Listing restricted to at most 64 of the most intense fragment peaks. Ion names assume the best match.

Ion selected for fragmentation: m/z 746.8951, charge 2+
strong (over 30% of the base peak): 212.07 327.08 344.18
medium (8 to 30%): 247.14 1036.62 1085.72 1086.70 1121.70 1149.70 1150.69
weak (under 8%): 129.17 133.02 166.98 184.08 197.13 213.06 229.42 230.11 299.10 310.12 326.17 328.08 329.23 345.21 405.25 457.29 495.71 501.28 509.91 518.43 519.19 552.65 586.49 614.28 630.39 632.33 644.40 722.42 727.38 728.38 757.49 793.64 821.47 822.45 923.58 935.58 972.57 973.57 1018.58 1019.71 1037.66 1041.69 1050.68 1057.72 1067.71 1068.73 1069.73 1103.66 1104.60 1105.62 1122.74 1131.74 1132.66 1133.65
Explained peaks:
133.02: y1+ +N
247.14: y2+ +N
344.18: y3+ +P
457.29: y4+ +L
405.25: b3+ +KYL
518.43: b4+ +L
722.42: b6+ +GM[Oxidation]
821.47: b7+ +V
935.58: b8+ +N
1036.62: b9+ +T
1149.70: b10+ +L
230.11: y2-NH3+
326.17: y3-H2O+
327.08: y3-NH3+
1018.58: b9-H2O+
1131.74: b10-H2O+
1121.70: a10+
822.45: b7+ isotope
1037.66: b9+ isotope
1150.69: b10+ isotope
Best candidate: KYLLGM[Oxidation]VNTLPNN
ID confidence: very strong
Molecular formula: C66H109N17O20S
Calculated mass: 1491.7756 Da
Precursor mass error: +0.1 ppm
Matched intensity: 59%
Bond coverage: 9 of 12
Organism: Ruminiclostridium cellulolyticum
Precursor neutral mass: 1491.776 Da
Order taken from the database: K1-L3, G5-M6

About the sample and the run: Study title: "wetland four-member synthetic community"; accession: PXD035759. A four-species synthetic wetland community (cellulolytic fermenter, sulfate reducer, hydrogenotrophic and acetoclastic methanogens) was grown on cellulose for 7 days, with or without daily sulfate addition, to study cross-feeding and the response to sulfate intrusion. Sample details: organism: Ruminiclostridium cellulolyticum + Desulfovibrio vulgaris + Methanospirillum hungatei + Methanosaeta concilii; strain: H10 + Hildenborough + JF-1 + GP6; material: cells (quad-culture cell pellet); medium: modified VM medium with 10 g/L cellulose. Enzymatic digestion was performed using trypsin. MS instrument: LTQ Orbitrap Elite | fragmentation: HCD. Fragment masses are of low resolution, good to about 0.5 m/z.